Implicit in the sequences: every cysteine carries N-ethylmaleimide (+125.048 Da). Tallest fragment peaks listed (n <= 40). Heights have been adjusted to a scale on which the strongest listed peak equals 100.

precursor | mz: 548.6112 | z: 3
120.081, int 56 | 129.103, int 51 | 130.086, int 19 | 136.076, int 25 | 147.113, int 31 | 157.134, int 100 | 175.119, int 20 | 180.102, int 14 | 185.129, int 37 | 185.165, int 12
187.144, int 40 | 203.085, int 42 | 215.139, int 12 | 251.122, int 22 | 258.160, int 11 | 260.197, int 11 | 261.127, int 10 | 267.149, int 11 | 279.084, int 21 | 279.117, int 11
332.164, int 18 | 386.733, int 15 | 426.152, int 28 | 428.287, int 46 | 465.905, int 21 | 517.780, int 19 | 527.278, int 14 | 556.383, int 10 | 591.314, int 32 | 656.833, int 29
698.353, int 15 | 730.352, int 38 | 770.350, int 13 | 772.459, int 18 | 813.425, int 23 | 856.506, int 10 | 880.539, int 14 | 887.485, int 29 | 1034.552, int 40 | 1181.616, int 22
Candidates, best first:
1. ALM[Oxidation]MFFDSEKPALK: 98%
Mods: oxidation on M3 | Molecular formula: C75H118N16O21S2 | Theoretical neutral mass: 1642.8099 Da | Intensity explained: 73% | Bond coverage: 10 of 13 | Residues the ladder does not order: A1-L2, S8-E9, P11-A12
What each peak is:
157.134 a2
120.081 F immonium
129.103 y1-H2O
428.287 y4
1034.552 y9
730.352 y12^2
185.129 b2
591.314 y10^2
147.113 y1
656.833 y11^2
887.485 y8
426.152 int(M[Oxidation]MF)
251.122 int(MF-CO)
1181.616 y10
279.084 int(M[Oxidation]M)
517.780 y9^2
130.086 y1-NH3
332.164 b3
772.459 y7
698.353 y12-CH4SO^2
386.733 y7^2
527.278 precursor-CH4SO^3
279.117 int(MF)
260.197 y2
556.383 y5
261.127 int(LM[Oxidation])

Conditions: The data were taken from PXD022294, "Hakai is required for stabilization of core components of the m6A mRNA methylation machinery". The specimen is from Drosophila melanogaster. The sample was digested using trypsin. MS/MS on Q Exactive Plus, fragmentation by HCD.